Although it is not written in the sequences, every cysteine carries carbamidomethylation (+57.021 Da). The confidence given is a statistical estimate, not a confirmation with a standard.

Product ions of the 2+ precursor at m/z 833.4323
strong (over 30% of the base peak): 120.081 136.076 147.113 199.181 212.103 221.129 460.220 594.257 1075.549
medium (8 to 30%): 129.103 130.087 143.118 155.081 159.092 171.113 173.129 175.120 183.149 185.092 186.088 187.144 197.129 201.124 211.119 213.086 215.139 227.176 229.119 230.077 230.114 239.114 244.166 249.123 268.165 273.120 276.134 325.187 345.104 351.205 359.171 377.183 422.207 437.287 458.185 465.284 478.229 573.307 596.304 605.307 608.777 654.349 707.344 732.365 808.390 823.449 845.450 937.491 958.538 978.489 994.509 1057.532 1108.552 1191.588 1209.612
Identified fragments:
120.081: immonium F
129.103: y1-H2O
130.087: y1-NH3
147.113: y1
221.129: a2
249.123: b2
268.165: int. LPG
359.171: b3-H2O
377.183: b3
422.207: y4
460.220: b4-H2O
478.229: b4
573.307: b5-H2O
594.257: y6
707.344: y7
808.390: y8
978.489: y10
1057.532: y11-H2O
1075.549: y11
Peptide: TFQTLPGITIGDMGSK
Estimated confidence: 99%
Modified residues: none; Elemental formula: C73H120N18O24S; Explained intensity: 39%; Species: Caenorhabditis elegans; Observed mass: 1664.850 Da; Order taken from the database: T1-F2, G7-I8, G11-D12, M13-S15

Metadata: Species listed for the study: Caenorhabditis elegans and Homo sapiens. Protease: trypsin. Tandem mass spectra were obtained on Q Exactive HF by means of HCD fragmentation.